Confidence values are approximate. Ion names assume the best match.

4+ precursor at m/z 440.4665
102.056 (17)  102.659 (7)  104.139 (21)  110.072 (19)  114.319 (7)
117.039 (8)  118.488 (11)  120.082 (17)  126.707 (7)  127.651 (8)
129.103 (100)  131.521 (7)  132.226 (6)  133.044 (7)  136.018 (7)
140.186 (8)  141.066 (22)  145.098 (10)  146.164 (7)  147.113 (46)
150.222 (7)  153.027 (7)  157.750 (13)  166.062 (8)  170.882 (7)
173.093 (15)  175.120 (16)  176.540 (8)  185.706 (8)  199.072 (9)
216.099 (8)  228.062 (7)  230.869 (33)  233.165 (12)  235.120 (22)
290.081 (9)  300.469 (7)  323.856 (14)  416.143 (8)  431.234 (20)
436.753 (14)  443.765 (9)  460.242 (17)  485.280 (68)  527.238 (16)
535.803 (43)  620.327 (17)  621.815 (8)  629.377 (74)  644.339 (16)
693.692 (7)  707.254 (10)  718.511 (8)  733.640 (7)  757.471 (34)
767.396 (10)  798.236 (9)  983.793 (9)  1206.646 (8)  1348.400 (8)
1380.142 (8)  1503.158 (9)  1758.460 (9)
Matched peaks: 175.120 y1 +R; 629.377 y6; 757.471 y7 +K; 436.753 y8^2 +D; 485.280 y9^2 +P; 323.856 y9^3; 535.803 y10^2 +T; 102.056 immonium E; 133.044 immonium C(cam)
Call: NGDIC[Carbamidomethyl]ETPDKPKGTAR
Conf.: fairly high
Modified residues: carbamidomethylation on C5
Elemental formula: C71H119N23O27S
Calculated mass: 1757.8366 Da
Precursor error: +0.1 ppm
Cleavages seen: 6 of 15
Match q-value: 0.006
Residues the ladder does not order: N1-E6, P11-A15

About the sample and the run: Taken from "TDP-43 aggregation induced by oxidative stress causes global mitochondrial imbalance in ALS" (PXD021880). The sample material stems from Mus musculus. Protein digestion was performed with trypsin. Instrument for these spectra: Q Exactive HF. Peaks come from MaxQuant's processed lists, in which most multiply charged fragments are given as 1+.